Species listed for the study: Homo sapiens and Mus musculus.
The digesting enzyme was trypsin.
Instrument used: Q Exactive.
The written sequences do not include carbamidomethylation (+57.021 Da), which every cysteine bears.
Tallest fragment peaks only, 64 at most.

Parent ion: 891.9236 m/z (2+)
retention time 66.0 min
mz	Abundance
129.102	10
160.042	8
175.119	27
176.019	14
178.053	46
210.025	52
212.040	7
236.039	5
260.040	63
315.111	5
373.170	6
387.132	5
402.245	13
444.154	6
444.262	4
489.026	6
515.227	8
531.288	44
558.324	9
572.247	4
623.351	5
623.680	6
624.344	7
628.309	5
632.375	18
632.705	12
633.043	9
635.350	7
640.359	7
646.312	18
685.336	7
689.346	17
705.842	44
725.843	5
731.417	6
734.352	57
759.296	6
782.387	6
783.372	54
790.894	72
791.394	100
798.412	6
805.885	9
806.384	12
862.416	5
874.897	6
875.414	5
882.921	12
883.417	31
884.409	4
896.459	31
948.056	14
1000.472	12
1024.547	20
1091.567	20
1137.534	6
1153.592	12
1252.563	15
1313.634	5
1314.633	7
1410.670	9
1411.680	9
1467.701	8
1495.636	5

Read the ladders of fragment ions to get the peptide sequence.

Precursor m/z = 891.9236, charge = 2+, neutral mass = 1781.833 Da.

y series | from C-terminus | start H2O + H+ (19.018):
y1 175.119: +156.101 = R
y3 402.245: +227.126 = a gap (could be A + R, or L/I + N, or Q + V, in either order)
y4 531.288: +129.043 = E
y5 646.312: +115.024 = D
y6 783.372: +137.060 = H
y7 896.459: +113.087 = L/I
y8 1024.547: +128.088 = K
y9 1153.592: +129.045 = E
y10 1313.634: +160.042 = C(+57.02)
y11 1410.670: +97.036 = P
y12 1467.701: +57.031 = G
Intact peptide (MH+) less the final y ion: 315.14 = a gap (could be E + W, in either order)

For the b series, read from the N-terminus and start from a proton (1.007):
b 373.170: +372.163 = a gap consistent with W + W
b 759.296: +386.126 = an unresolved gap
b 1000.472: +241.176 = a gap (could be K + L/I, in either order)
b 1137.534: +137.062 = H
b 1252.563: +115.029 = D
b 1495.636: +243.073 = a gap (could be D + Q, or E + N, in either order)
What remains between the final b ion and the whole peptide (MH+, less water)? 269.19 = a gap (could be L/I + R, in either order)

Given the precursor mass, the b ion at 1495.636 and the y ion at 402.245 break bonds that are 114.03 apart: N
Given the precursor mass, the b ion at 1495.636 and the y ion at 175.119 break bonds that are 113.09 apart: L/I

Result: [315.14]GPCEKLHDENLR, incomplete where a mass is shown. Read L as L or I.

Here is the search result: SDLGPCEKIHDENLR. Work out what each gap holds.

SDL weighs 315.143, for the gap of 315.14.
The peptide's calculated mass is 1781.837 Da.

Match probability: 99%
Marked peaks: 175.12 [y1], 315.11 [internal GPC], 373.17 [b4], 387.13 [internal PCE], 402.25 [y3], 444.15 [internal GPCE], 515.23 [internal PCEK], 531.29 [y4], 628.31 [y5-H2O], 646.31 [y5], 705.84 [y11^2], 725.84 [y12-NH3^2], 734.35 [y12^2], 759.30 [b7], 782.39 [y13-NH3^2], 783.37 [y6], 790.89 [y13^2], 791.39 [y13^2 iso1], 882.92 [precursor-H2O^2], 883.42 [precursor-NH3^2], 896.46 [y7], 1000.47 [b9], 1024.55 [y8], 1137.53 [b10], 1153.59 [y9], 1252.56 [b11], 1313.63 [y10], 1314.63 [y10 iso1], 1410.67 [y11], 1411.68 [y11 iso1], 1467.70 [y12], 1495.64 [b13]